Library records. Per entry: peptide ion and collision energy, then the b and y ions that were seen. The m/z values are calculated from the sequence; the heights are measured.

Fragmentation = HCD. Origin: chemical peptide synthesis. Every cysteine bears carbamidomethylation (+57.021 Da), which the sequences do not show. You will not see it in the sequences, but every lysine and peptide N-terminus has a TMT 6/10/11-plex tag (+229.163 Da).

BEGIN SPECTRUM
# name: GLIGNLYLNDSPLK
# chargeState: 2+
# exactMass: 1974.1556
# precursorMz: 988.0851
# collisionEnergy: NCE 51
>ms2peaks
287.192 <999> b1
376.276 <250> y1
400.276 <699> b2
489.360 <50> y2
513.360 <210> b3
570.381 <230> b4
586.413 <80> y3
673.445 <30> y4
684.424 <400> b5
797.508 <60> b6
960.572 <10> b7
END SPECTRUM

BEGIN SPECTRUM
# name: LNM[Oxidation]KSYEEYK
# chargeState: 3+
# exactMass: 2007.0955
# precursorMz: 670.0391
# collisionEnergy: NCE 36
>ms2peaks
343.254 <942> b1
376.276 <795> y1
457.297 <477> b2
481.299 <102> b4++
524.815 <159> b5++
539.339 <999> y2
604.333 <45> b3
606.347 <159> b6++
668.382 <783> y3
670.868 <159> b7++
702.892 <601> y7++
735.389 <250> b8++
776.410 <57> y8++
797.424 <579> y4
816.921 <148> b9++
833.432 <204> y9++
960.488 <477> y5
1047.520 <534> y6
1340.728 <23> b7
1404.777 <23> y7
END SPECTRUM

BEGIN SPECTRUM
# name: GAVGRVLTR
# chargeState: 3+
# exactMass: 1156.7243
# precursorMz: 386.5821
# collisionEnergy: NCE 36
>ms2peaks
175.119 <999> y1
195.129 <20> y3++
244.663 <10> y4++
276.167 <260> y2
287.192 <150> b1
322.714 <30> y5++
335.714 <569> b5++
351.224 <60> y6++
358.229 <969> b2
385.248 <140> b6++
389.251 <549> y3
400.759 <70> y7++
436.277 <110> y8++
441.790 <170> b7++
457.297 <420> b3
488.319 <559> y4
492.314 <180> b8++
514.319 <240> b4
701.442 <10> y6
800.510 <30> y7
END SPECTRUM

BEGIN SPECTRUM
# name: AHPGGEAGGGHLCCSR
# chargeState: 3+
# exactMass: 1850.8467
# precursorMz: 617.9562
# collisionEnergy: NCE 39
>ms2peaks
175.119 <60> y1
219.637 <30> b2++
262.151 <40> y2
268.163 <30> b3++
296.674 <160> b4++
301.207 <350> b1
325.185 <170> b5++
389.706 <380> b6++
416.681 <190> y6++
422.182 <90> y3
425.224 <130> b7++
438.266 <999> b2
453.735 <60> b8++
473.703 <60> y8++
482.246 <60> b9++
502.213 <120> y9++
510.757 <80> b10++
537.732 <110> y10++
579.286 <100> b11++
582.212 <380> y4
592.340 <40> b4
602.253 <20> y11++
630.764 <30> y12++
635.828 <20> b12++
649.362 <50> b5
659.275 <50> y13++
695.296 <430> y5
707.801 <190> y14++
778.405 <100> b6
832.355 <100> y6
849.442 <30> b7
889.377 <70> y7
906.463 <30> b8
946.398 <110> y8
963.485 <40> b9
1003.420 <320> y9
1020.506 <140> b10
1074.457 <170> y10
1203.499 <30> y11
1260.521 <50> y12
1317.542 <70> y13
1414.595 <60> y14
END SPECTRUM

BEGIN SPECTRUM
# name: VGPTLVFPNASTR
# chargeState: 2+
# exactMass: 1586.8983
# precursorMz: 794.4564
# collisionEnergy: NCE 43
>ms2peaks
175.119 <669> y1
276.167 <140> y2
329.239 <979> b1
363.199 <160> y3
386.260 <549> b2
434.236 <210> y4
548.279 <50> y5
584.361 <569> b4
645.331 <529> y6
697.445 <999> b5
792.400 <370> y7
796.513 <599> b6
891.468 <210> y8
943.581 <270> b7
1004.552 <110> y9
1105.600 <50> y10
1202.653 <190> y11
1259.674 <490> y12
1413.794 <80> b12
END SPECTRUM

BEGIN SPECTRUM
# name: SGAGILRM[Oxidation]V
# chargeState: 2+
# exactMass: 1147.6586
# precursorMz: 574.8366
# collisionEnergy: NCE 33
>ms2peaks
265.122 <200> y2
317.202 <200> b1
374.224 <57> b2
442.779 <999> b7++
445.261 <114> b3
502.282 <143> b4
516.297 <314> b8++
615.366 <514> b5
704.412 <29> y6
728.450 <228> b6
832.471 <57> y8
END SPECTRUM

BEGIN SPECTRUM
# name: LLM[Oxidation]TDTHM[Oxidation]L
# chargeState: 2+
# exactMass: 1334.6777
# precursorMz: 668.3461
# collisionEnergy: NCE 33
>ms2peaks
279.137 <380> y2
343.254 <170> b1
416.196 <170> y3
456.338 <90> b2
517.244 <320> y4
529.281 <999> b7++
602.799 <649> b8++
819.448 <609> b5
920.496 <539> b6
1057.555 <90> b7
END SPECTRUM